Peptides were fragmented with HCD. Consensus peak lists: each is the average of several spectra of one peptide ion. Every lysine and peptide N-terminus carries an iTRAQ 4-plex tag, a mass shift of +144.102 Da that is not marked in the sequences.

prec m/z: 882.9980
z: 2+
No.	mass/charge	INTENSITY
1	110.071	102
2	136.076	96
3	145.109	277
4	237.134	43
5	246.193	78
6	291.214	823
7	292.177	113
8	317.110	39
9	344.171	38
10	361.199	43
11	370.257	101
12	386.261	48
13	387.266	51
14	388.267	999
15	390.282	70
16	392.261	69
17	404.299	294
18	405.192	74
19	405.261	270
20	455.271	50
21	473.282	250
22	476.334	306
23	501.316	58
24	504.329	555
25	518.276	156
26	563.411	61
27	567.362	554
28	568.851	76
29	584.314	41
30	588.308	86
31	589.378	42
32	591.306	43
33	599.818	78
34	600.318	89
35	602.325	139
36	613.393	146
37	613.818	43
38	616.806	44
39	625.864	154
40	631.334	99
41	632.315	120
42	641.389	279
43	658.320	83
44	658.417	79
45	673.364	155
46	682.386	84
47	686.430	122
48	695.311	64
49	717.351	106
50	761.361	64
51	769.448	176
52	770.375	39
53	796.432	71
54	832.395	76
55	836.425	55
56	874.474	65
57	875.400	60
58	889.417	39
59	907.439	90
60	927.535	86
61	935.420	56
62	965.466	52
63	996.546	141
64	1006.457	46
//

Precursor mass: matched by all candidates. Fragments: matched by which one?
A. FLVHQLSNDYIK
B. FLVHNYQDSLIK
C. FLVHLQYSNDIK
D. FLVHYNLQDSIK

A, i.e. FLVHQLSNDYIK. Matching b and y ions: 13 for A, 7 for B, 7 for C and 7 for D.

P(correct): 0.99
Annotation:
y1 291.214
b3 504.329
y3 567.362
a3 476.334
y2 404.299
b4 641.389
tag ion 145.109
b2 405.261
b5 769.448
a4 613.393
y7 996.546
b1 292.177
H immonium 110.071
y9++ 631.334
Y immonium 136.076
b9++ isotope 600.318
y4 682.386
b9++ 599.818
y5 796.432
p-NH3++ 874.474
internal-VH 237.134
b9-NH3++ 591.306
internal-SND 317.110